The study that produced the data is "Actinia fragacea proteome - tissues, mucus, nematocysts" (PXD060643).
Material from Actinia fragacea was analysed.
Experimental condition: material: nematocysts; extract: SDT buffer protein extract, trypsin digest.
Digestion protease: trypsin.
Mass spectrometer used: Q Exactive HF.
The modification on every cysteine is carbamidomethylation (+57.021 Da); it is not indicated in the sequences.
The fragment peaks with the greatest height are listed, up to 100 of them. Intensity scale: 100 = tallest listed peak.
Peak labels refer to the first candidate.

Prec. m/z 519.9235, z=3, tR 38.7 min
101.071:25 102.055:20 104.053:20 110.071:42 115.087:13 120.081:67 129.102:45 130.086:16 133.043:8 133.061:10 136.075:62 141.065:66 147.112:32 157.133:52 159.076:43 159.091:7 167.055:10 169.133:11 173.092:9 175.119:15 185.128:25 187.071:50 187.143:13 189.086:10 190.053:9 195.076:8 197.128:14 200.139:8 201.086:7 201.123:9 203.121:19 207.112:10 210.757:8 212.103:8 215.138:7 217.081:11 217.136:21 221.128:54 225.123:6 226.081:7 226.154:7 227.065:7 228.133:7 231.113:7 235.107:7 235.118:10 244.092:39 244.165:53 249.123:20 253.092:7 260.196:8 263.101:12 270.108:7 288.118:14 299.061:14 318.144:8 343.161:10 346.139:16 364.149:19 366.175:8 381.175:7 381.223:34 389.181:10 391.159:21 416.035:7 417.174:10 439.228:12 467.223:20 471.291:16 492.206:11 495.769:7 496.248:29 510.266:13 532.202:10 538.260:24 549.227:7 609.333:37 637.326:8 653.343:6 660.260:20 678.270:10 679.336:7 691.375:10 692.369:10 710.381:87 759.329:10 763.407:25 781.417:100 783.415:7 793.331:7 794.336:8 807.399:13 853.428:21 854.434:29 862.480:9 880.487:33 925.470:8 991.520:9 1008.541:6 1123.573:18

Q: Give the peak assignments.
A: 101.07 Q immonium | 110.07 H immonium | 120.08 F immonium | 129.10 y1-H2O | 130.09 y1-NH3 | 147.11 y1 | 159.08 a2 | 173.09 AT internal | 187.07 b2 | 187.14 TL-CO internal | 189.09 DT-CO internal | 197.13 TL-H2O internal | 200.14 QV-CO internal | 215.14 TL internal | 217.08 DT internal | 221.13 TF-CO internal | 226.15 y2-H2O | 228.13 QV internal | 231.11 TF-H2O internal | 235.11 FD-CO internal | 235.12 HP internal | 244.09 DQ internal | 244.17 y2 | 249.12 TF internal | 253.09 DH internal | 263.10 FD internal | 270.11 b3-H2O | 288.12 b3 | 343.16 DQV internal | 346.14 DTF-H2O internal | 364.15 DTF internal | 366.18 LDH internal | 381.22 y3 | 391.16 FDQ internal | 417.17 b4-H2O | 467.22 TLDH internal | 492.21 TFDQ internal | 495.77 y9-H2O²⁺ | 496.25 y4 | 532.20 b5-H2O | 609.33 y5 | 660.26 b6-H2O | 678.27 b6 | 692.37 y6-H2O | 710.38 y6 | 759.33 b7-H2O | 763.41 y7-H2O | 781.42 y7 | 862.48 y8-H2O | 880.49 y8 | 991.52 y9-NH3 | 1008.54 y9 | 1123.57 y10

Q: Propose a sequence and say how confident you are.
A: ADTFDQVATLDHPK (confidence 99%)

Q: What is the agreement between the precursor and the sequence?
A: A theoretical m/z of 519.9230 puts the error at +1.0 ppm.

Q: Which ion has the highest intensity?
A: What appears at m/z 781.417 is y7, namely the last 7 residues (ATLDHPK), charge 1+.

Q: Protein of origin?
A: NACHT domain- and WD repeat-containing protein 1-like isoform X1 (LOC116288205, A0A6P8H377, Actinia tenebrosa), residues 1409 to 1422; the same sequence is also encoded elsewhere (other genes: 1).

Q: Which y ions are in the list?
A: y1, y2, y3, y4, y5, y6, y7, y8, y9 and y10.